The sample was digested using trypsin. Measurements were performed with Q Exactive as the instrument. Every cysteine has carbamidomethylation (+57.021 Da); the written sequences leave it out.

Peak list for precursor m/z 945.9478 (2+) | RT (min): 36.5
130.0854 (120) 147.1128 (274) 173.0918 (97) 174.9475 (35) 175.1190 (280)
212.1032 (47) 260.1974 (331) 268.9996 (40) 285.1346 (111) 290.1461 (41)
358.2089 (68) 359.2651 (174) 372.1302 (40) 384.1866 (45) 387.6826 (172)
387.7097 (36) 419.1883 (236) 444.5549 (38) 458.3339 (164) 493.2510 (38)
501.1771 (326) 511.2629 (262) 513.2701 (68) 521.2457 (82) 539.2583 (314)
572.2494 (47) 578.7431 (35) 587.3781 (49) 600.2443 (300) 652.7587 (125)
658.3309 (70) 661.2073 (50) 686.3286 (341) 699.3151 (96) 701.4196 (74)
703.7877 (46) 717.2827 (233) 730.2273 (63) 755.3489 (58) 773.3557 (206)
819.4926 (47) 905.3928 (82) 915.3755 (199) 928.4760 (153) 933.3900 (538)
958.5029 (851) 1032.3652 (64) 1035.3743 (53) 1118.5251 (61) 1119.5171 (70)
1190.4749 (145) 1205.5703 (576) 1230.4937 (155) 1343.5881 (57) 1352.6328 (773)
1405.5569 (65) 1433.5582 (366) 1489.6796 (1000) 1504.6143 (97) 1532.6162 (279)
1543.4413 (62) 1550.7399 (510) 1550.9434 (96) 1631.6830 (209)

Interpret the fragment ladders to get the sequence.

The precursor at m/z 945.9478 with charge 2+ has a neutral mass of 1889.881 Da.

The y ladder begins at 19.018 (water plus a proton) and is read from the C-terminus:
y1 147.1128: +128.0950 = K
y2 260.1974: +113.0846 = L/I
y3 359.2651: +99.0677 = V
y4 458.3339: +99.0688 = V
y5 587.3781: +129.0442 = E
y? 701.4196: +114.0415 = a mass that would fit N, or G + G
y? 958.5029: +257.0833 = a gap (could be C(+57.02) + P, or E + Q, in either order)
y? 1118.5251: +160.0222 = C(+57.02)
y? 1205.5703: +87.0452 = S
y? 1352.6328: +147.0625 = F
y? 1489.6796: +137.0468 = H
MH+ minus the last y ion: 401.21 = a stretch of undetermined residues

Starting from a proton (1.007), the b series reads from the N-terminus:
b2 173.0918: +172.0845 = a gap (could be A + T, in either order)
b? 539.2583: +366.1665 = a stretch of undetermined residues
b? 686.3286: +147.0703 = F
b? 773.3557: +87.0271 = S
b? 933.3900: +160.0343 = C(+57.02)
b? 1190.4749: +257.0849 = a gap (could be C(+57.02) + P, or E + Q, in either order)
b? 1433.5582: +243.0833 = a gap (could be D + Q, or E + N, or G + W, in either order)
b? 1532.6162: +99.0580 = V
b? 1631.6830: +99.0668 = V
MH+ - H2O - last b ion: 241.19 = a gap (could be K + L/I, in either order)

Joining the ladders at b 173.0918 and y 1489.6796: 229.12 = a gap (could be K + T, or Q + T, in either order)

Sequence with mass gaps: {172.0845}{229.12}HFSC{257.0849}{114.0415}EVVLK. L is written for L/I.

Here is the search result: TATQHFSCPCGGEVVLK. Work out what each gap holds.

TA weighs 172.085, for the gap of 172.0845.
TQ weighs 229.106, for the gap of 229.12.
PC(cam) weighs 257.083, for the gap of 257.0849.
GG weighs 114.043, for the gap of 114.0415.
Calculated mass 1889.876 Da; observed 1889.881 Da.

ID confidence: 99%
Assignments:
  130.0854 y1-NH3
  147.1128 y1
  173.0918 b2
  260.1974 y2
  285.1346 int HF
  359.2651 y3
  384.1866 b4-H2O
  458.3339 y4
  501.1771 int PCGGE
  511.2629 a5
  521.2457 b5-H2O
  539.2583 b5
  587.3781 y5
  600.2443 int PCGGEV
  652.7587 b12++
  658.3309 a6
  686.3286 b6
  701.4196 y7
  717.2827 b13++
  755.3489 b7-H2O
  773.3557 b7
  905.3928 a8
  915.3755 b8-H2O
  933.3900 b8
  958.5029 y9
  1118.5251 y10
  1190.4749 b10
  1205.5703 y11
  1352.6328 y12
  1405.5569 a13
  1433.5582 b13
  1489.6796 y13
  1532.6162 b14
  1631.6830 b15